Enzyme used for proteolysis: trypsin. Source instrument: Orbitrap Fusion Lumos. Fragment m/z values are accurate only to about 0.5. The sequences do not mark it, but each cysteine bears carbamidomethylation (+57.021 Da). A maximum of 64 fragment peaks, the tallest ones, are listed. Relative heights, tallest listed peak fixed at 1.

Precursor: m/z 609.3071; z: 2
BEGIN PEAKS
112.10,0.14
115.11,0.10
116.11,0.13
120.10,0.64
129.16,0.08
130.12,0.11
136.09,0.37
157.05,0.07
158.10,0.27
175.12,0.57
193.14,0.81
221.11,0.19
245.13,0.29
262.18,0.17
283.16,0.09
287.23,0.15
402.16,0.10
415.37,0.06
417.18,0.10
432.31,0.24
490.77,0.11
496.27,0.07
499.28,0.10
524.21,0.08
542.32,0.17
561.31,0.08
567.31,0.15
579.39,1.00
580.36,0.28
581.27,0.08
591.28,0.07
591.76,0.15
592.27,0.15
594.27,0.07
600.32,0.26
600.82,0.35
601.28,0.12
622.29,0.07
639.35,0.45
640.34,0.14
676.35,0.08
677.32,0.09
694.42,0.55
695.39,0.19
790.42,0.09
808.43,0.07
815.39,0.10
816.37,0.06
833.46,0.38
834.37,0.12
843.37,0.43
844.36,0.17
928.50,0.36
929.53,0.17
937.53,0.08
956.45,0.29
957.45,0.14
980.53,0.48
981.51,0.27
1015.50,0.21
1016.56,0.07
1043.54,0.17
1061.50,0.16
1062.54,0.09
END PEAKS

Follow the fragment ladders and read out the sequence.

For the precursor at m/z 609.3071 in charge state 2+, the neutral mass is 1216.600 Da.

Series: y; read from: C-terminus; start: water plus a proton (19.018):
y1 175.12: +156.10 = R
y2 262.18: +87.06 = S
y4 432.31: +170.13 = possibly A + V, or G + L/I
y5 579.39: +147.08 = F
y6 694.42: +115.03 = D
Delta mass, final y ion to intact peptide (MH+): 523.19 = unidentified residues

b series, N-terminal residue first, counted from a proton (1.007):
b2 221.11: +220.10 = possibly G + Y
b4 524.21: +303.10 = possibly F + R, or M(+15.99) + R
b5 639.35: +115.14 = D
b7 843.37: +204.02 = possibly F + G, or G + M(+15.99)
b8 956.45: +113.08 = L/I
b9 1043.54: +87.09 = S
Step from the last b ion to MH+ less water: 156.06 = R

From b 843.37, y 432.31 and the neutral mass: 57.07 = G

Putting the steps together: <220.10><303.10>DFGLSR. This is not a full sequence. L = Leu or Ile.

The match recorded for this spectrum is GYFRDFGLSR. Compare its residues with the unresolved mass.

220.10: GY, 220.085 by calculation
303.10: FR, 303.170 by calculation
Total: 1216.599 Da calculated, 1216.600 Da from the precursor.

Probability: 99%
Fragment ions: 579.39 (y5); 193.14 (a2); 120.10 (imm(F)); 175.12 (y1); 694.42 (y6); 980.53 (y8-NH3); 639.35 (b5); 843.37 (b7); 833.46 (y7-NH3); 136.09 (imm(Y)); 245.13 (y2-NH3); 956.45 (b8); 580.36 (y5 M+1); 981.51 (y8-NH3 M+1); 158.10 (y1-NH3); 600.32 (prec-H2O^2+); 432.31 (y4); 1015.50 (a9); 221.11 (b2); 695.39 (y6 M+1); 1043.54 (b9); 844.36 (b7 M+1); 262.18 (y2); 640.34 (b5 M+1); 957.45 (b8 M+1); 834.37 (y7-NH3 M+1); 499.28 (y8^2+); 815.39 (a7); 524.21 (b4); 676.35 (y6-H2O); 622.29 (b5-NH3); 157.05 (y1-H2O); 496.27 (a4); 415.37 (y4-NH3)